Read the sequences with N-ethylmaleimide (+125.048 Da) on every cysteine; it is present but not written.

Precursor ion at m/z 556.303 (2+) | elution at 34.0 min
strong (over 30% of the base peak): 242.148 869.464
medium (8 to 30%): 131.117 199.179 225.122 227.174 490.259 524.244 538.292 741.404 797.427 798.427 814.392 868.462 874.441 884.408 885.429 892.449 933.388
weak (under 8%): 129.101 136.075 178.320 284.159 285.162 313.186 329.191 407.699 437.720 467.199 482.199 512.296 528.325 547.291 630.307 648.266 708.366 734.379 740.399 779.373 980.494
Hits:
#1 ILAPSPSDPSK, probable, 90%
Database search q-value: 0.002
Taxon: Rhodotorula toruloides
Fragment annotation: a2 at 199.179, b2 at 227.174, y8 at 814.392, y9 at 885.429, y10-H2O at 980.494, y3-H2O at 313.186, y8^2+ at 407.699, y6 at 630.307, prec-H2O^2+ at 547.291, y1-H2O at 129.101

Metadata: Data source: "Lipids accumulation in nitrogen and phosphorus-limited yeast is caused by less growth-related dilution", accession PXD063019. Organisms in this study: Yarrowia lipolytica and Rhodotorula toruloides. Conditions of this sample: strain: IFO0880; material: cells; method: label-free data-dependent acquisition, Orbitrap Fusion Lumos. The digestion used trypsin. Spectra were acquired by HCD fragmentation.